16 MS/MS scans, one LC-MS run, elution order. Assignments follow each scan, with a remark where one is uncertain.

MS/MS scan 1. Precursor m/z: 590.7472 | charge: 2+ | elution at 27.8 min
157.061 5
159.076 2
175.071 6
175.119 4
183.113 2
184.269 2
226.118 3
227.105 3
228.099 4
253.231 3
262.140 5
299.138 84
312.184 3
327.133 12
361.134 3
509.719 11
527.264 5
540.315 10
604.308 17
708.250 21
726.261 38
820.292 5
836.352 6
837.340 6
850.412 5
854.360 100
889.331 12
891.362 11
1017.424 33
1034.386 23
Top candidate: YYGGNENVDK and a sodium ion in place of a proton (+21.982 Da), position not fixed by the fragments 0.90
Peak annotations:
262.14: y2
854.36: y8
1017.42: y9
327.13: b2
820.29: b7
1034.39: b9
836.35: y8-18
837.34: y8-17
299.14: a2

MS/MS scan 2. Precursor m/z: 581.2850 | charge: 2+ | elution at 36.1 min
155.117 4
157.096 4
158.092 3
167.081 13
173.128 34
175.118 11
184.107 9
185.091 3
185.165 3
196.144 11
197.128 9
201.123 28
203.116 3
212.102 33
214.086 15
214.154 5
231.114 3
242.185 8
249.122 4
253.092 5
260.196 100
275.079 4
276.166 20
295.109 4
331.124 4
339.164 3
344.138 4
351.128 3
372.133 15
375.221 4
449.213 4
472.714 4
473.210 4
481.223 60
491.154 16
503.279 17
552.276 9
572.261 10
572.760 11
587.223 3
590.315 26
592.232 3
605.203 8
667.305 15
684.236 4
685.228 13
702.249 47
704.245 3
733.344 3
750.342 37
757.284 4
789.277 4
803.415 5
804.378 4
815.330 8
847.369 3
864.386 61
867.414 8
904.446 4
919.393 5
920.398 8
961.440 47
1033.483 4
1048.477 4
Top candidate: KIDHDFETR as its M+1 isotope 0.65; else other 0.35
Peak annotations:
175.12: y1
276.17: y2
552.28: y4
667.31: y5
804.38: y6
919.39: y7
242.19: b2
158.09: y1-17
867.41: b7-18
920.40: y7 13C

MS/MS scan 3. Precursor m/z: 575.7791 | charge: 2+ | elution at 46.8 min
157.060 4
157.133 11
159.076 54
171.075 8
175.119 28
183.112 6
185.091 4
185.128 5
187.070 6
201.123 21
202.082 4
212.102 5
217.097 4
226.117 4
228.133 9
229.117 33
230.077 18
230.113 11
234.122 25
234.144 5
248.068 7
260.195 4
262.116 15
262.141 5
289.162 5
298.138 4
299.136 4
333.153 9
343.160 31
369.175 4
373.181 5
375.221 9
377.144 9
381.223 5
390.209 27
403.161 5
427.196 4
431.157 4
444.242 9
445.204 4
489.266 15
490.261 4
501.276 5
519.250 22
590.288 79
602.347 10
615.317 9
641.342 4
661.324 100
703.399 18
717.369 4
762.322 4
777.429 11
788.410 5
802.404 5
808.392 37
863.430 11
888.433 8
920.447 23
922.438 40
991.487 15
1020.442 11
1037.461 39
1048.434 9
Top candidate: SAAGC[+57.0215]TIQVDK as its M+1 isotope 0.90
Chemical formula: C46H80N14O18S
Calculated monoisotopic mass: 1148.5496 Da
Peak annotations:
262.14: y2
489.27: y4
602.35: y5
703.40: y6
863.43: y7
920.45: y8
991.49: y9
159.08: b2
230.11: b3
888.43: b9
212.10: b3-18

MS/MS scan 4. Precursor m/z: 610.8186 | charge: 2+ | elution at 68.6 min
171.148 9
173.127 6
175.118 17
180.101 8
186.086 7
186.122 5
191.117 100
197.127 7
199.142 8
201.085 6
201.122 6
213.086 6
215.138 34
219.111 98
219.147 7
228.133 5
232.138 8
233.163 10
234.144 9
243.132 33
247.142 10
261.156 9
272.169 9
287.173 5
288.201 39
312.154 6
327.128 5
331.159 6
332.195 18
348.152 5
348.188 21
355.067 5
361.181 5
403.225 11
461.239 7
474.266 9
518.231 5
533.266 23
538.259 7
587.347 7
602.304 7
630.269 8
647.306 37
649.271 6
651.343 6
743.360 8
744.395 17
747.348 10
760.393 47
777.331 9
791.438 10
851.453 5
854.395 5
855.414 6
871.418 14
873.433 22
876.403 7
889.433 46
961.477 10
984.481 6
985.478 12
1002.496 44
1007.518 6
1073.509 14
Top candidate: not identified

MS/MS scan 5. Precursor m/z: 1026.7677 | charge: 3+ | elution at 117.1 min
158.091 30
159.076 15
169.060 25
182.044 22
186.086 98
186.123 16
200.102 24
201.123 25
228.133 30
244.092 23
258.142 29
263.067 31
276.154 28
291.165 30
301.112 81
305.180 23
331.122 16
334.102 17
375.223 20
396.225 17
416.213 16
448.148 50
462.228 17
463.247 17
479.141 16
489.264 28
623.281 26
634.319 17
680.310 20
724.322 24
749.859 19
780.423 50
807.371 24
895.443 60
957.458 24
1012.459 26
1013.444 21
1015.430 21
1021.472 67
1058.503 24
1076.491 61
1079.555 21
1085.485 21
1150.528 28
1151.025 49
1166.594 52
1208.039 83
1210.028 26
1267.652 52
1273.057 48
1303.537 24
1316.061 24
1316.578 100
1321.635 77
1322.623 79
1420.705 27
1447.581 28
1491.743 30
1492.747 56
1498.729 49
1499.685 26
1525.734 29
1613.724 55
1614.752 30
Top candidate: NADM[+15.9949]SEDMQQDAIDCAAQAMEKYNIEK 0.90
Chemical formula: C123H196N34O50S4
Calculated monoisotopic mass: 3077.2722 Da
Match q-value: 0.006
Peak annotations:
276.15: y2
1498.73: y13
749.86: y13(2+)
1613.72: y14
807.37: y14(2+)
1150.53: y20(2+)
1208.04: y21(2+)
1316.06: y23(2+)
186.09: b2
301.11: b3
448.15: b4
258.14: y2-18
1012.46: y18-17(2+)
1076.49: y19-17(2+)
169.06: b2-17
158.09: a2
479.14: internal DM[+15.9949]SE
1151.03: y20(2+) 13C

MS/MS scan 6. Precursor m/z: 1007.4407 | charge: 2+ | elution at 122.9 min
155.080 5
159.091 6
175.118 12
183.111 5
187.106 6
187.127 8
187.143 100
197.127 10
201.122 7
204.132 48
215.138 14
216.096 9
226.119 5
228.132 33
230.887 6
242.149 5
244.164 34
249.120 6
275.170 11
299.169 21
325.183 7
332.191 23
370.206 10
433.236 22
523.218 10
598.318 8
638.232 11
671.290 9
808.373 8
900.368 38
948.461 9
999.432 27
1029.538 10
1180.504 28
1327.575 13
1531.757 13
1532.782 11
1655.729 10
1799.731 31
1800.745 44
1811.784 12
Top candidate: TIGGGDDAFNTFFSETGAGK and a sodium ion in place of a proton (+21.982 Da), position not fixed by the fragments 0.40; else other 0.60
Peak annotations:
204.13: y2
275.17: y3
332.19: y4
433.24: y5
671.29: y7
1180.50: y11
1327.58: y12
1799.73: y18
900.37: y18(2+)
215.14: b2
187.11: y2-17
197.13: b2-18
187.14: a2
244.16: a3
216.10: internal NT
228.13: internal IGG
249.12: internal TF
1800.75: y18 13C

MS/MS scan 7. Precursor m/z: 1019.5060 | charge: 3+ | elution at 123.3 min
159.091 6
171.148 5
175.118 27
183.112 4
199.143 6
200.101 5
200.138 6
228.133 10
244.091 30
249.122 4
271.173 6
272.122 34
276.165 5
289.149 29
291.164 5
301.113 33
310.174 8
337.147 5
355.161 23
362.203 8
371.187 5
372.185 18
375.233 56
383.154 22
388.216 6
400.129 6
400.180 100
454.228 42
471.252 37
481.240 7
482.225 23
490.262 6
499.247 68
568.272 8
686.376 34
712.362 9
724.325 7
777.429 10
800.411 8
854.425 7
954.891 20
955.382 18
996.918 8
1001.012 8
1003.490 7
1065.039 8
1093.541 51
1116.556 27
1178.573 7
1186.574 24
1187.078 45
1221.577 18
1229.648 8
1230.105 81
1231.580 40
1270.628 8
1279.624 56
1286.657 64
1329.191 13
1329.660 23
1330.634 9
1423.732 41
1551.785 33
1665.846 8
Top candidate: no reliable match

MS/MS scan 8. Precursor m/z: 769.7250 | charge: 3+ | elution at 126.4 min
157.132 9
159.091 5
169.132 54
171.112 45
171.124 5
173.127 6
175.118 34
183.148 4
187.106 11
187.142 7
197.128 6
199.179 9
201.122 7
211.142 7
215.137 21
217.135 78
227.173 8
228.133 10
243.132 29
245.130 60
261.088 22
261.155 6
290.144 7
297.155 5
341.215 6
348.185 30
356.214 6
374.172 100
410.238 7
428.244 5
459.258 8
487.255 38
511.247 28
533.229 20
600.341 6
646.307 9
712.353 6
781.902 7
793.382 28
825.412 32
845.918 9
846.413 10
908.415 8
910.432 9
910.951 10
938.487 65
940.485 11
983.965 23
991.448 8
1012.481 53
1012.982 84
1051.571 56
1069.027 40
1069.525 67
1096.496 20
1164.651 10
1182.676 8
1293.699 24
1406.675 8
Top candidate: none found

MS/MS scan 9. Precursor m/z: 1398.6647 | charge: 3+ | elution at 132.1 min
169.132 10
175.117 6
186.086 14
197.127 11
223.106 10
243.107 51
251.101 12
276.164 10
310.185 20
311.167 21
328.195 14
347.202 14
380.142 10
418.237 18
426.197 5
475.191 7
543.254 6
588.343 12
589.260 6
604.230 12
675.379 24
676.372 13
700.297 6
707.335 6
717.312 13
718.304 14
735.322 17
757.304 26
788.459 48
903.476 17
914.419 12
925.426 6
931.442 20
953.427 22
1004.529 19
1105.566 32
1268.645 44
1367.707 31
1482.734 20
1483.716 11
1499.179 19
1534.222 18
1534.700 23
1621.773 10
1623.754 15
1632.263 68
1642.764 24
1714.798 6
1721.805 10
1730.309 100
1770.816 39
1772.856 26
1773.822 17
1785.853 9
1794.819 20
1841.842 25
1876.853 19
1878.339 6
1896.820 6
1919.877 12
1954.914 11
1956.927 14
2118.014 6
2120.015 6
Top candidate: ANGISYEPVPVATNAEGQQQYLAGAC[+57.0215]DVYTTDISGLAATR with a sodium ion in place of a proton (+21.982 Da) (unlocalised) 0.90
Peak annotations:
175.12: y1
276.16: y2
347.20: y3
418.24: y4
588.34: y6
675.38: y7
788.46: y8
903.48: y9
1004.53: y10
1105.57: y11
1268.65: y12
1367.71: y13
1482.73: y14
1642.76: y15
1770.82: y17
1841.84: y18
1954.91: y19
2118.01: y20
1632.26: y31(2+)
1730.31: y33(2+)
1794.82: y34(2+)
1919.88: y36(2+)
186.09: b2
243.11: b3
735.32: b7
931.44: b9
1623.75: y31-17(2+)
1721.81: y33-17(2+)
1785.85: y34-18(2+)
426.20: b5-17
589.26: b6-17
717.31: b7-18
718.30: b7-17
914.42: b9-17
707.34: a7
169.13: internal PV-28
197.13: internal PV
223.11: internal SY-28
251.10: internal SY
380.14: internal SYE

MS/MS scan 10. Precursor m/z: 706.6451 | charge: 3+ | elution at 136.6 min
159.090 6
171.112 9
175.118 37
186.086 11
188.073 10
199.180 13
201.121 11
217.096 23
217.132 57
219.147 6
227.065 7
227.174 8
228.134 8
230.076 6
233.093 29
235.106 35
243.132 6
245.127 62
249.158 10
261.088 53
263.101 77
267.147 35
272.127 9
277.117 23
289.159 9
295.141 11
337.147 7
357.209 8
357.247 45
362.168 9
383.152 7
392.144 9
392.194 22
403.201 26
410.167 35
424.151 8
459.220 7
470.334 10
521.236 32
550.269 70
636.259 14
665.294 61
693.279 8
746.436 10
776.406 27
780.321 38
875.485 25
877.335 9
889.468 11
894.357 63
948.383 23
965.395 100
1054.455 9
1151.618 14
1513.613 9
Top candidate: unknown

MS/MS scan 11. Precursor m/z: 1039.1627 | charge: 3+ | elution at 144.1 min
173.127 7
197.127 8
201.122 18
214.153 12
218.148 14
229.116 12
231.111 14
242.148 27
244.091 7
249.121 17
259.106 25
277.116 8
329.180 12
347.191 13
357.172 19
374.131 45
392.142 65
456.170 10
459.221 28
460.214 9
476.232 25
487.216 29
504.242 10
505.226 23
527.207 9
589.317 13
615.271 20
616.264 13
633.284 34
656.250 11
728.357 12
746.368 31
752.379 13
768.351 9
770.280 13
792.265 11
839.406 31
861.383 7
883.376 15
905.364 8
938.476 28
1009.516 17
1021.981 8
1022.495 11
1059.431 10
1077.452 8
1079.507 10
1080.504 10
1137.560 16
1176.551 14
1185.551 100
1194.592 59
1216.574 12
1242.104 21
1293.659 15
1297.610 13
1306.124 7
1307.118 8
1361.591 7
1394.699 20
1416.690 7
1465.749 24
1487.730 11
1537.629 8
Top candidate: EFDIQIPDDQAENIATVGQAVSYIEEAK + a sodium ion in place of a proton (+21.982 Da) (site open) 0.90
Peak annotations:
218.15: y2
347.19: y3
476.23: y4
589.32: y5
752.38: y6
839.41: y7
938.48: y8
1009.52: y9
1137.56: y10
1194.59: y11
1293.66: y12
1394.70: y13
1465.75: y14
1079.51: y20(2+)
1185.55: y22(2+)
1242.10: y23(2+)
1306.12: y24(2+)
277.12: b2
392.14: b3
505.23: b4
633.28: b5
746.37: b6
1537.63: b13
201.12: y2-17
329.18: y3-18
1176.55: y22-18(2+)
1297.61: y24-17(2+)
259.11: b2-18
374.13: b3-18
487.22: b4-18
615.27: b5-18
616.26: b5-17
728.36: b6-18
1077.45: b9-18
249.12: a2
214.15: internal IQ-28
229.12: internal DI
242.15: internal IQ
244.09: internal EN
357.17: internal DIQ
504.24: internal FDIQ

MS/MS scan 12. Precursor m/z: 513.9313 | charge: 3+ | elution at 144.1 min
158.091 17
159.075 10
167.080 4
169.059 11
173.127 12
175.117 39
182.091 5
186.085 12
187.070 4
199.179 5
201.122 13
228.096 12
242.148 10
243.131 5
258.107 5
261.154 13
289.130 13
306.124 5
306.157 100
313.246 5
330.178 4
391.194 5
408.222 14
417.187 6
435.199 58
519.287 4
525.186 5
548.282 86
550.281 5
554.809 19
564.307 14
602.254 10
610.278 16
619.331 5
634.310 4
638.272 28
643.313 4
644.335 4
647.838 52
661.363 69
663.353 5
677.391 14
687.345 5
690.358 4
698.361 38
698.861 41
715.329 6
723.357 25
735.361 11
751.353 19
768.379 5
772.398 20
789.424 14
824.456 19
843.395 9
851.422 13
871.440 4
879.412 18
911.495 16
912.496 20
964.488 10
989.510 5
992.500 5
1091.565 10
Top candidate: GSTGEALLQLLEMR with a sodium ion in place of a proton (+21.982 Da); the site is not settled 0.90
Peak annotations:
175.12: y1
306.16: y2
435.20: y3
548.28: y4
661.36: y5
789.42: y6
619.33: y10(2+)
647.84: y11(2+)
698.36: y12(2+)
525.19: b6
638.27: b7
751.35: b8
879.41: b9
992.50: b10
158.09: y1-17
289.13: y2-17
417.19: y3-18
644.34: y5-17
772.40: y6-17
228.10: b3-18
610.28: a7
723.36: a8
851.42: a9
159.08: internal TG
242.15: internal LQ
243.13: internal LE
698.86: y12(2+) 13C

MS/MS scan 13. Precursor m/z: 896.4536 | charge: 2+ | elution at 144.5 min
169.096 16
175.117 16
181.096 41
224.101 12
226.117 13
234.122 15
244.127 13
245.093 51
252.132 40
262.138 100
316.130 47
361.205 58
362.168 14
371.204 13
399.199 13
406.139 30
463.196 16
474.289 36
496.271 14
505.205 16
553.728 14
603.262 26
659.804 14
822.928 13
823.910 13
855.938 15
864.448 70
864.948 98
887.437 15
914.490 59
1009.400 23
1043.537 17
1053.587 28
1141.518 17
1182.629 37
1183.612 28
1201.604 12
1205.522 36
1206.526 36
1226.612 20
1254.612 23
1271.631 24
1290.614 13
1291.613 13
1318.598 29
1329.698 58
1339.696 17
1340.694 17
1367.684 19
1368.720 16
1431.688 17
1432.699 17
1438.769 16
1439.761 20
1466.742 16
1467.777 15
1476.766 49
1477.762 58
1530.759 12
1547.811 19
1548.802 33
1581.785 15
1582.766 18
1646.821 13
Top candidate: M[+15.9949]PAFFETFPVILVDK plus a sodium ion in place of a proton (+21.982 Da), site not determined 0.90
Peak annotations:
262.14: y2
361.21: y3
474.29: y4
1182.63: y10
1329.70: y11
1476.77: y12
1547.81: y13
822.93: y14(2+)
245.09: b2
316.13: b3
463.20: b4
1009.40: b8
1205.52: b10
1318.60: b11
1431.69: b12
1530.76: b13
244.13: y2-18
181.10: b2-64
252.13: b3-64
399.20: b4-64
1141.52: b10-64
1254.61: b11-64
1367.68: b12-64
1581.79: b14-64
1290.61: a11
864.45: prec-64(2+)
887.44: prec-18(2+)
864.95: prec-64(2+) 13C
1206.53: b10 13C
1291.61: a11 13C
1432.70: b12 13C
1477.76: y12 13C
1548.80: y13 13C

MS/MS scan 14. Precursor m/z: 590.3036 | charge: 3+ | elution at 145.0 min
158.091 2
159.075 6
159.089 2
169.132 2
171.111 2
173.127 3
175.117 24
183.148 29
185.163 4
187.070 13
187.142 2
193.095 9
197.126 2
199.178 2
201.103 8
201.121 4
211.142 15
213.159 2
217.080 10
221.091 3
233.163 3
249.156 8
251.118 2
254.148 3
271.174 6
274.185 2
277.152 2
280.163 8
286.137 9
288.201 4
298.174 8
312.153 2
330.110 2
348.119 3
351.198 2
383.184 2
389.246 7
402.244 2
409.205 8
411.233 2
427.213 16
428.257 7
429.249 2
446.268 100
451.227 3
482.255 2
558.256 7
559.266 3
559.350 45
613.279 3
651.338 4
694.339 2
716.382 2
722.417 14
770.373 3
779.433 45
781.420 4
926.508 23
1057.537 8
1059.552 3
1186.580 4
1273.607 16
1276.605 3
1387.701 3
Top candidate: no peptide assigned

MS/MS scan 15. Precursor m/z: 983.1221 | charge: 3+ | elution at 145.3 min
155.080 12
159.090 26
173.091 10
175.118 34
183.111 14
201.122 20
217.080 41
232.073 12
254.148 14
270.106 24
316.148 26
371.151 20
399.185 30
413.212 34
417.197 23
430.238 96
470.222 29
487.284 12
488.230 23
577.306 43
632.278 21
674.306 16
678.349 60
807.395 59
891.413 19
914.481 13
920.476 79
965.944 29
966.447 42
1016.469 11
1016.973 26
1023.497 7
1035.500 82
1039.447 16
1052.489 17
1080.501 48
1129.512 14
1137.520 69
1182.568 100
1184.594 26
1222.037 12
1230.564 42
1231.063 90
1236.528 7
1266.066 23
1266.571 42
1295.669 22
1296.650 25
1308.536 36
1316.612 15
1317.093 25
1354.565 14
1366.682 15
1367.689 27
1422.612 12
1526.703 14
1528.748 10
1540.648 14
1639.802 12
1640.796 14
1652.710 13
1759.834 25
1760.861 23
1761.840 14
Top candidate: TDVTAWNGATPGDIC[+57.0215]ALFDLETFPGTR, carrying a sodium ion in place of a proton (+21.982 Da) at an undetermined site 0.90
Peak annotations:
175.12: y1
430.24: y4
577.31: y5
678.35: y6
807.40: y7
920.48: y8
1035.50: y9
1182.57: y10
1295.67: y11
1366.68: y12
1526.70: y13
1639.80: y14
965.94: y17(2+)
1016.47: y18(2+)
1080.50: y20(2+)
1137.52: y21(2+)
1230.56: y22(2+)
1266.07: y23(2+)
1316.61: y24(2+)
217.08: b2
316.15: b3
417.20: b4
488.23: b5
674.31: b6
1308.54: b13
413.21: y4-17
1222.04: y22-17(2+)
399.19: b4-18
470.22: b5-18
155.08: internal PG
173.09: internal TA
183.11: internal VT-18
201.12: internal VT
232.07: internal C[+57.0215]A
159.09: imm W
966.45: y17(2+) 13C
1016.97: y18(2+) 13C
1231.06: y22(2+) 13C
1266.57: y23(2+) 13C
1640.80: y14 13C

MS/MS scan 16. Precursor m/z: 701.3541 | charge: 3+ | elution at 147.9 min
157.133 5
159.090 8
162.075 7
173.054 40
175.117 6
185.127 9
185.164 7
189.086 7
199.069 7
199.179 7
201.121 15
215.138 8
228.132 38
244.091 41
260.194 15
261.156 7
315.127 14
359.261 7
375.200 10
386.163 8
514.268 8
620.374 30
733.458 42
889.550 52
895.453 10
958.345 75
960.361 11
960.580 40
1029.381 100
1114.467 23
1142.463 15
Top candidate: DGAAAQYGSDAIAGVINFVLK plus a sodium ion in place of a proton (+21.982 Da), site not determined 0.90
Peak annotations:
260.19: y2
359.26: y3
620.37: y5
733.46: y6
889.55: y8
960.58: y9
173.05: b2
244.09: b3
315.13: b4
386.16: b5
958.35: b10
1029.38: b11
1142.46: b12
1114.47: a12
157.13: internal AI-28
185.13: internal AI
228.13: internal IN
375.20: internal INF

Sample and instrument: The digest was prepared with trypsin. The mass spectrometer was Q Exactive.